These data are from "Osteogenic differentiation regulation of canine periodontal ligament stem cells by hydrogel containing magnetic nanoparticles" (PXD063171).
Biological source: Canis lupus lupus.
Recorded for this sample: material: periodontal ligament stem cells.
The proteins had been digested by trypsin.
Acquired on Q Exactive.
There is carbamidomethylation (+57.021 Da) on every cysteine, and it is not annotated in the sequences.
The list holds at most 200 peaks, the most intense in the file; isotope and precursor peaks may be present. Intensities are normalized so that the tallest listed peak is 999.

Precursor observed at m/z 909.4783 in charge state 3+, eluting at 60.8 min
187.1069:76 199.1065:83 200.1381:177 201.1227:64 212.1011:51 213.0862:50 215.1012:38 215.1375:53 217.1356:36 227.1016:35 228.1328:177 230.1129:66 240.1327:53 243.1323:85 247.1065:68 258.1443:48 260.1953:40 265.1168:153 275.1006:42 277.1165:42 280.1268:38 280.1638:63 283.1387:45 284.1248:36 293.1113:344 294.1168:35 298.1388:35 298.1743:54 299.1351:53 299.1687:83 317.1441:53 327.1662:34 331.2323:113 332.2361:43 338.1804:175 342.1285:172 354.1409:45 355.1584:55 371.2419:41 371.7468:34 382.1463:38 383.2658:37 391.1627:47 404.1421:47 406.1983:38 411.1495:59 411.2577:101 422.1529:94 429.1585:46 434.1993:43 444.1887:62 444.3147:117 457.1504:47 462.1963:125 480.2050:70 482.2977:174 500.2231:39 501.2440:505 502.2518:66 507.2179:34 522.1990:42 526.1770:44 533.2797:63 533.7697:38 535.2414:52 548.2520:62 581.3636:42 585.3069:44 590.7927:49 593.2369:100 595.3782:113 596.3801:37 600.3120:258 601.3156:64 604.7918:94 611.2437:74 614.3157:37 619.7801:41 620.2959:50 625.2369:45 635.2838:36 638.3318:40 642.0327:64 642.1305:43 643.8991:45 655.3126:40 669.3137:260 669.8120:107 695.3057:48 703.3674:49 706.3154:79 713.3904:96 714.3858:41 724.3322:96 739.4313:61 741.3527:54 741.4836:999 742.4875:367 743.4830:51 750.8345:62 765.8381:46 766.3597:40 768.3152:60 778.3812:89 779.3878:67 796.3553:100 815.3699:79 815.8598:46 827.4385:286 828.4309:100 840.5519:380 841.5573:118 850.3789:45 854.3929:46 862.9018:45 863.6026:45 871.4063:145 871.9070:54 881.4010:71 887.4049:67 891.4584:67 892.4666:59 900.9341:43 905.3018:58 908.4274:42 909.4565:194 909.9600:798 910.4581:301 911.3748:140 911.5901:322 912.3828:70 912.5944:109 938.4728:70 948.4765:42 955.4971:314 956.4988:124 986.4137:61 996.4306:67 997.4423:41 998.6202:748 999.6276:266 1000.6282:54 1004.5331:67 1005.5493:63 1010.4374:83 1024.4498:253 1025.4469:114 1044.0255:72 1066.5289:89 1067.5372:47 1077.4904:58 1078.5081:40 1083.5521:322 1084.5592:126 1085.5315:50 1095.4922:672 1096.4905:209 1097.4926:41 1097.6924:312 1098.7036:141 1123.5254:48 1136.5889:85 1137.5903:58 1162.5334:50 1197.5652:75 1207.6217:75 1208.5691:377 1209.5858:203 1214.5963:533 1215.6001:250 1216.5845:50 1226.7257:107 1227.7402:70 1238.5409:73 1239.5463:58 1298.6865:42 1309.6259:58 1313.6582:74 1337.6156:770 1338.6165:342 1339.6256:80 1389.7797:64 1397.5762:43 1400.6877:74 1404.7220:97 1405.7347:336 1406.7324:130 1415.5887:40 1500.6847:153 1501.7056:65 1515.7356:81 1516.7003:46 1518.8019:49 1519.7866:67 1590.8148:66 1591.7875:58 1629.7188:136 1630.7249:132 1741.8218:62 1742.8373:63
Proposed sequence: VDIDDHTDLALEYEVSAVPTVLAIK
Conf.: near certain
Precursor mass error: +2.5 ppm
Backbone bonds with an ion: 17 of 24
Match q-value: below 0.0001
Precursor neutral mass: 2725.413 Da
What each peak is:
m/z 187.1069: a(2)
m/z 199.1065: internal PT
m/z 201.1227: internal TV
m/z 215.1012: b(2)
m/z 215.1375: internal LE-CO
m/z 240.1327: internal VSA-H2O
m/z 243.1323: internal LE
m/z 258.1443: internal VSA
m/z 260.1953: y(2)
m/z 265.1168: internal EY-CO
m/z 275.1006: internal EY-H2O
m/z 280.1638: internal VPT-H2O
m/z 293.1113: internal EY
m/z 294.1168: internal EY M+1
m/z 298.1743: internal VPT
m/z 331.2323: y(3)
m/z 332.2361: y(3) M+1
m/z 354.1409: internal DHT
m/z 371.2419: y(7)++
m/z 371.7468: y(7)++ M+1
m/z 404.1421: internal EYE-H2O
m/z 406.1983: internal LEY
m/z 411.2577: internal PTVL
m/z 422.1529: internal EYE
m/z 444.3147: y(4)
m/z 482.2977: internal PTVLA
m/z 535.2414: internal LEYE
m/z 548.2520: b(10)++
m/z 595.3782: internal PTVLAI
m/z 596.3801: internal PTVLAI M+1
m/z 604.7918: b(11)++
m/z 669.3137: b(12)++
m/z 669.8120: b(12)++ M+1
m/z 695.3057: b(6)
m/z 741.4836: y(7)
m/z 742.4875: y(7) M+1
m/z 750.8345: b(13)++
m/z 796.3553: b(7)
m/z 815.3699: b(14)++
m/z 840.5519: y(8)
m/z 841.5573: y(8) M+1
m/z 911.3748: b(8)
m/z 911.5901: y(9)
m/z 912.3828: b(8) M+1
m/z 912.5944: y(9) M+1
m/z 998.6202: y(10)
m/z 999.6276: y(10) M+1
m/z 1000.6282: y(10) M+2
m/z 1024.4498: b(9)
m/z 1025.4469: b(9) M+1
m/z 1077.4904: b(10)-H2O
m/z 1095.4922: b(10)
m/z 1096.4905: b(10) M+1
m/z 1097.4926: b(10) M+2
m/z 1097.6924: y(11)
m/z 1098.7036: y(11) M+1
m/z 1208.5691: b(11)
m/z 1226.7257: y(12)
m/z 1309.6259: a(12)
m/z 1337.6156: b(12)
m/z 1338.6165: b(12) M+1
m/z 1339.6256: b(12) M+2
m/z 1389.7797: y(13)
m/z 1500.6847: b(13)
m/z 1629.7188: b(14)
m/z 1630.7249: b(14) M+1